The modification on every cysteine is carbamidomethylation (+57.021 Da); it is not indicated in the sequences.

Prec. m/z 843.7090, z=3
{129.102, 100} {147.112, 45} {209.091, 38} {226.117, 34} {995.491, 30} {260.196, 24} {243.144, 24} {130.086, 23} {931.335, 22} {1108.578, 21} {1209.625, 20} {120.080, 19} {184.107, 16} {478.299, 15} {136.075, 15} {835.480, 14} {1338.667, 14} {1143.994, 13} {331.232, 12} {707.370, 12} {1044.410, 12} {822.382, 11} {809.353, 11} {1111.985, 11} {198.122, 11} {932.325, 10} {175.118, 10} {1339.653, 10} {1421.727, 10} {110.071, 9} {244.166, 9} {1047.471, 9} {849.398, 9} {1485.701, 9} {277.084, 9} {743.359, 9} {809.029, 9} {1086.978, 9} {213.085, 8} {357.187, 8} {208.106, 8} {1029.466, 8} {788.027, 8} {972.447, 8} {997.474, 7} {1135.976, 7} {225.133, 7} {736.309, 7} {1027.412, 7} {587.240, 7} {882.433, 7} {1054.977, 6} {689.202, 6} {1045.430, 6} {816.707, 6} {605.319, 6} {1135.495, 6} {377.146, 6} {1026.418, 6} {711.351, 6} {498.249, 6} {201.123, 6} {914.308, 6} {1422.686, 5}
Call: NKNDDDNDIM[Oxidation]ETLCKNDFALK [0.99]
Mods: oxidation on M10
Monoisotopic mass: 2528.1159 Da
Error: -4.2 ppm
Intensity explained: 65%
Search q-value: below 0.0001
Order not fixed by the main ion series: N1-K2, D6-D8, C14-K15, N16-D17
Peak annotations:
- 120.08: F immonium
- 129.10: y1-H2O
- 130.09: y1-NH3
- 147.11: y1
- 225.13: b2-H2O
- 226.12: b2-NH3
- 243.14: b2
- 260.20: y2
- 277.08: M[Oxidation]E internal
- 331.23: y3
- 357.19: b3
- 377.15: NDF internal
- 478.30: y4
- 498.25: y8++
- 587.24: b5
- 605.32: y10++
- 707.37: y6
- 711.35: y12-CH4SO++
- 743.36: y12++
- 822.38: prec-CH4SO+++
- 914.31: b8-NH3
- 931.34: b8
- 995.49: y8
- 1026.42: b17++
- 1029.47: y17++
- 1044.41: b9
- 1054.98: y18-CH4SO++
- 1086.98: y18++
- 1108.58: y9
- 1143.99: y19++
- 1209.63: y10
- 1338.67: y11
- 1485.70: y12

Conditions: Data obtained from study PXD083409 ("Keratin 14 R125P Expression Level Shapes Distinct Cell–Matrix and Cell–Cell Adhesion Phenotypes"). Biological source: Homo sapiens. Sample details: material: integrin adhesion complexes from keratinocytes; time: 72 h culture; extract: DTBP-crosslinked integrin adhesion complex isolation, in-gel trypsin digestion. Protease used: trypsin. Note that the instrument was Q Exactive HF.